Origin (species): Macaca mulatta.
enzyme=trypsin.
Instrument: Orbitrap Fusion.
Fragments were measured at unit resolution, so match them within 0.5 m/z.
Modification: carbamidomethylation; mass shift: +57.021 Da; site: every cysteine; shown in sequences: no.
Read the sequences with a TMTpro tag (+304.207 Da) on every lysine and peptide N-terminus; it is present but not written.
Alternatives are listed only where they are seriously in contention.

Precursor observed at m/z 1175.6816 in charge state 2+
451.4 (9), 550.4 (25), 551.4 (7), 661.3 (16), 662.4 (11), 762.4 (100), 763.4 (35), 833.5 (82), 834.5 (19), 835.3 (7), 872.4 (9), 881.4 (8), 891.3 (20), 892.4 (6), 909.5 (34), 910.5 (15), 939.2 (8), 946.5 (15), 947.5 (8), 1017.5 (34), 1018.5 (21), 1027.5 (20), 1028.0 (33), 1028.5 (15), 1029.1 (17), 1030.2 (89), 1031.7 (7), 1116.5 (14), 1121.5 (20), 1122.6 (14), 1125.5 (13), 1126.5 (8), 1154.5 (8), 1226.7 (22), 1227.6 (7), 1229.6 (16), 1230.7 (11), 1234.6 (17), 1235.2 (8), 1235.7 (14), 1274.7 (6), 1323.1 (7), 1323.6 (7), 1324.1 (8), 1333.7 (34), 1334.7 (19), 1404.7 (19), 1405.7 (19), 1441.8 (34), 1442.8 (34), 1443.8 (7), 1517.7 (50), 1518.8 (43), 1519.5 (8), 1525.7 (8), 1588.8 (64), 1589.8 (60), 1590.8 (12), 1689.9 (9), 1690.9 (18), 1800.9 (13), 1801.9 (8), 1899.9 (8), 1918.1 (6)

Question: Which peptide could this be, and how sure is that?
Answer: EAGVTFPDIVAIAPDVK - very strong, 99%

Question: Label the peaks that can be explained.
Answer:
451.4 y1
550.4 y2
551.4 y2+i
661.3 b4
762.4 y4 or b5
833.5 y5
834.5 y5+i
881.4 a6
891.3 b6-H2O
909.5 b6
910.5 b6+i
946.5 y6
947.5 y6+i
1017.5 y7
1018.5 y7+i
1116.5 y8
1121.5 b8
1122.6 b8+i
1229.6 y9
1230.7 y9+i
1234.6 b9
1333.7 b10
1334.7 b10+i
1404.7 b11
1405.7 b11+i
1441.8 y11
1442.8 y11+i
1517.7 b12
1518.8 b12+i
1588.8 y12 or b13
1689.9 y13
1800.9 b15
1801.9 b15+i
1899.9 b16

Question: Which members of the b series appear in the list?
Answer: b4, b6, b8, b9, b10, b11, b12, b15 and b16.